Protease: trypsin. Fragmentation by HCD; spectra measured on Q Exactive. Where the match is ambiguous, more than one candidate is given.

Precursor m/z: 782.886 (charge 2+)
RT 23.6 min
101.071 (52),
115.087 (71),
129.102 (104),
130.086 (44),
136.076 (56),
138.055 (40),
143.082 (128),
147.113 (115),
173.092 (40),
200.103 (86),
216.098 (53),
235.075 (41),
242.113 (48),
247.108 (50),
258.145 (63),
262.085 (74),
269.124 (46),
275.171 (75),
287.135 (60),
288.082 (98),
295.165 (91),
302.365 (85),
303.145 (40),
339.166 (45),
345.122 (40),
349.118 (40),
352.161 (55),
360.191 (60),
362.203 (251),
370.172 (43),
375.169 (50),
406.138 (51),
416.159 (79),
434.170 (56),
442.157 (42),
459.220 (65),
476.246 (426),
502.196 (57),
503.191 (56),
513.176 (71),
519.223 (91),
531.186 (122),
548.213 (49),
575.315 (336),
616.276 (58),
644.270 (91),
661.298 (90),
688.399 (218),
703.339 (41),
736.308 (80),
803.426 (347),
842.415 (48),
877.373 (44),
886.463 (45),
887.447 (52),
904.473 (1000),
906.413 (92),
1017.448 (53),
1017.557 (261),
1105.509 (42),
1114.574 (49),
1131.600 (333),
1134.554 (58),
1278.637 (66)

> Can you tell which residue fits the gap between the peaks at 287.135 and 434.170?
The match is methionine (M) with oxidation: gap 147.035, residue mass 147.035.

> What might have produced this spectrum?
AAGSM[+15.9949]NLTDIVNSQK
Conf.: 0.99

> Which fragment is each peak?
mz,ion
101.071,immonium Q
115.087,a2+
129.102,y1-H2O+
130.086,y1-NH3+
143.082,b2+
147.113,y1+
200.103,b3+
216.098,internal SQ
235.075,internal SM[+15.9949]
258.145,y2-NH3+
262.085,internal M[+15.9949]N
269.124,b4-H2O+
275.171,y2+
287.135,b4+
349.118,internal SM[+15.9949]N
362.203,y3+
370.172,b5-CH4SO+
375.169,internal M[+15.9949]NL
406.138,internal GSM[+15.9949]N
416.159,b5-H2O+
434.170,b5+
459.220,y4-NH3+
476.246,y4+
531.186,b6-NH3+
548.213,b6+
575.315,y5+
644.270,b7-NH3+
661.298,b7+
688.399,y6+
703.339,y13-NH3++
803.426,y7+
877.373,b9+
886.463,y8-H2O+
887.447,y8-NH3+
904.473,y8+
1017.557,y9+
1114.574,y10-NH3+
1131.600,y10+
1278.637,y11+

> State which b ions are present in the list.
b2, b3, b4, b5, b6, b7 and b9.